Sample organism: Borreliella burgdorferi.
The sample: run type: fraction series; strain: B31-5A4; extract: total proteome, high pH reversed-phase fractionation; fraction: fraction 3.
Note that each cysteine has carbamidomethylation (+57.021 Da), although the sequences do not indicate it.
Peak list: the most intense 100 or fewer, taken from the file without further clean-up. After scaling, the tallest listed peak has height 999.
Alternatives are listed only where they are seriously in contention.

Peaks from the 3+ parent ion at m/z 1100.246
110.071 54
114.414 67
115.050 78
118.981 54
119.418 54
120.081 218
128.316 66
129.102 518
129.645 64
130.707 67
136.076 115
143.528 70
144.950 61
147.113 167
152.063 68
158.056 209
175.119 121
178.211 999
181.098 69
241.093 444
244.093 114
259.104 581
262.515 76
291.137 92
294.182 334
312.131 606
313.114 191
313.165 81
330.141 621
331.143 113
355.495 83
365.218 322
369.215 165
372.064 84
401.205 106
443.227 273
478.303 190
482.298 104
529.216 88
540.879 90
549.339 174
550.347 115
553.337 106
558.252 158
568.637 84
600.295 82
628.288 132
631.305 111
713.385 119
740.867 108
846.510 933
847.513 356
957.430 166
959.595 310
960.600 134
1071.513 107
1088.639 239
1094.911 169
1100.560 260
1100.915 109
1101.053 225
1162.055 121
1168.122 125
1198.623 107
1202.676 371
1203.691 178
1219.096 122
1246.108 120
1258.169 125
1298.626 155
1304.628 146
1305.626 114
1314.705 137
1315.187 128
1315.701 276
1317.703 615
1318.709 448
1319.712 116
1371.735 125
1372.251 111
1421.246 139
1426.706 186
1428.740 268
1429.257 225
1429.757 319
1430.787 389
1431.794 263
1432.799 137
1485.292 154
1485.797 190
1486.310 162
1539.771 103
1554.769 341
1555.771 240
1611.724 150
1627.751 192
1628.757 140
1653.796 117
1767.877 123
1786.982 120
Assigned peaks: 846.51 = y8+, 1317.70 = y12+, 129.10 = y1-H2O+, 1318.71 = y12+ isotope, 1430.79 = y13+, 1202.68 = y11+, 847.51 = y8+ isotope, 294.18 = y2+, 365.22 = y3+, 1429.76 = y25++ 2nd isotope, 959.60 = y9+, 1315.70 = y23++ 2nd isotope, 1428.74 = y25++, 1431.79 = y13+ isotope, 1088.64 = y10+, 1429.26 = y25++ isotope, 120.08 = imm(F), 1627.75 = b14+, 1485.80 = y26++ isotope, 478.30 = y4+, 1203.69 = y11+ isotope, 549.34 = y5+, 147.11 = y1+, 369.22 = internal PTVA, 1486.31 = y26++ 2nd isotope, 558.25 = b5+, 1485.29 = y26++, 1628.76 = b14+ isotope, 1314.71 = y23++, 1432.80 = y13+ 2nd isotope, 960.60 = y9+ isotope, 1315.19 = y23++ isotope, 1162.06 = b20-NH3++, 1786.98 = y16+, 1319.71 = y12+ 2nd isotope, 550.35 = y5+ isotope, 244.09 = internal NE, 401.21 = internal TALD, 553.34 = internal PTVALA, 482.30 = internal PTVAL
Match: [Acetyl]-N[Deamidated]TALDLNNNEKEIDLKIDNELPTVALAFK
Match probability: 0.99
Chemical formula: C145H236N36O51
Calculated monoisotopic mass: 3297.6980 Da
Cleavages seen: 17 of 28